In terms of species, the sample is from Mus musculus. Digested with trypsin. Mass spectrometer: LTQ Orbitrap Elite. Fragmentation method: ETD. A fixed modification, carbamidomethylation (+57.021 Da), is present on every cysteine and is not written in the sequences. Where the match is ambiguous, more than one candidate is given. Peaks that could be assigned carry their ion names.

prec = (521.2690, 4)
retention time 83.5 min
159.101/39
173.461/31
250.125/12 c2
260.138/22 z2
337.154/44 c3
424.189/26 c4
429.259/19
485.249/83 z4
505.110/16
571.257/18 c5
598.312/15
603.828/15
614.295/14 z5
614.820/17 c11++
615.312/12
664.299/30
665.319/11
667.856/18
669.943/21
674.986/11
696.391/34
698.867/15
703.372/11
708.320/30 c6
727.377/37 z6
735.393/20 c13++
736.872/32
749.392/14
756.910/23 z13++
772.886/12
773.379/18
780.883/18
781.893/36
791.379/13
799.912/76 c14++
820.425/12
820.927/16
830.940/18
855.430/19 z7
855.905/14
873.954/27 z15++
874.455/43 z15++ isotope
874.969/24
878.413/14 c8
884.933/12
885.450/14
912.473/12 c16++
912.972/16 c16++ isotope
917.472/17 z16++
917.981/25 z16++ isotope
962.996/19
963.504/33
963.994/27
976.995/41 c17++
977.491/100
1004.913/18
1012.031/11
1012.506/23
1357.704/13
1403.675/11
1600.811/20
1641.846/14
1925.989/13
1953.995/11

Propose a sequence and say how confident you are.
MTSSFHGIRPPQLEQPEK, probability 99%

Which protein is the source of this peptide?
Rho-related BTB domain-containing protein 3 (Rhobtb3, Q9CTN4), residues 212 to 229.